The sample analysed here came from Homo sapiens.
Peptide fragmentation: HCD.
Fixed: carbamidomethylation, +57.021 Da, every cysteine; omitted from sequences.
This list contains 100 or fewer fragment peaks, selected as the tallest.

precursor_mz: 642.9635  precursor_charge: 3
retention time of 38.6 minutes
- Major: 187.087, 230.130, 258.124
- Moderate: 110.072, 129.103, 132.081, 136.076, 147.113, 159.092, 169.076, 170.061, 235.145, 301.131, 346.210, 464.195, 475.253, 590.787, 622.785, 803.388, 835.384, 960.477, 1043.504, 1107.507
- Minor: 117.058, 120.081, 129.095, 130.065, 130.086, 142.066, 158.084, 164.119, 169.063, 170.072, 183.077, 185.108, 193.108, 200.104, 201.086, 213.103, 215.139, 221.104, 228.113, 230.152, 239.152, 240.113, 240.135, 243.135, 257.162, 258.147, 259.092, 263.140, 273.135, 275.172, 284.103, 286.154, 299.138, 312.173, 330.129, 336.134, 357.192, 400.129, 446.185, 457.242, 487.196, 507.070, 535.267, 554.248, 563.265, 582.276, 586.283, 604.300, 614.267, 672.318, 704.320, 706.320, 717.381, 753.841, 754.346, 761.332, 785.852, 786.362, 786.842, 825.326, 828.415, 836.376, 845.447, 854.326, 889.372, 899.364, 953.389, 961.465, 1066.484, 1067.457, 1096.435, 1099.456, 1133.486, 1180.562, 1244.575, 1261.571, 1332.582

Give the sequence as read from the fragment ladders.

Charge 3+ and m/z 642.9635 put the neutral mass of the precursor at 1925.869 Da.

y-ion series, C-terminus onward, starting at 19.018 (water plus a proton):
y1 147.113: +128.095 = K
y2 275.172: +128.059 = Q
y3 346.210: +71.038 = A
y4 475.253: +129.043 = E
y5 604.300: +129.047 = E
y6 717.381: +113.081 = L/I
y7 845.447: +128.066 = Q
y8 960.477: +115.030 = D
y9 1107.507: +147.030 = M(+15.99)
y10 1244.575: +137.068 = H
What remains between the final y ion and the whole peptide (MH+)? 682.30 = a gap that this step does not resolve

b fragments, read from the N-terminus, starting with one proton (1.007):
b2 258.124: +257.117 = a gap, perhaps A + W, or E + Q
b3 357.192: +99.068 = V

The complement of y 1244.575 lies 326.12 from b 357.192: a mass that would fit Y + Y

What the steps support is [gap 257.117]V[gap 326.12]HM[Oxidation]DQLEEAQK; they leave the rest open. Any L could be I.

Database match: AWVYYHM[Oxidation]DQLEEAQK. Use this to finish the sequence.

257.117: AW, 257.116 by calculation
326.12: YY, 326.127 by calculation
Calculated mass 1925.862 Da; observed 1925.869 Da.

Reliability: near certain
Ion assignments: {"110.072": "H immonium", "129.103": "y1-H2O", "130.086": "y1-NH3", "136.076": "Y immonium", "147.113": "y1", "159.092": "W immonium", "183.077": "internal-EA-H2O", "200.104": "internal-AQ", "201.086": "internal-EA", "215.139": "internal-LE-CO", "230.130": "a2", "235.145": "internal-VY-CO", "240.113": "b2-H2O", "243.135": "internal-LE", "257.162": "y2-H2O", "258.124": "b2", "258.147": "y2-NH3", "259.092": "internal-EE", "263.140": "internal-VY", "273.135": "internal-YH-CO", "275.172": "y2", "286.154": "internal-WV", "301.131": "internal-YH", "330.129": "internal-EEA", "346.210": "y3", "357.192": "b3", "400.129": "internal-HM[Oxidation]D", "457.242": "y4-H2O", "464.195": "internal-YYH", "475.253": "y4", "554.248": "y9^2", "563.265": "internal-VYYH", "586.283": "y5-H2O", "590.787": "y10-CH4SO^2", "604.300": "y5", "614.267": "y10-NH3^2", "622.785": "y10^2", "672.318": "y11-CH4SO^2", "704.320": "y11^2", "717.381": "y6", "785.852": "y12^2", "803.388": "y13-CH4SO^2", "828.415": "y7-NH3", "835.384": "y13^2", "845.447": "y7", "960.477": "y8", "1043.504": "y9-CH4SO", "1107.507": "y9", "1180.562": "y10-CH4SO", "1244.575": "y10"}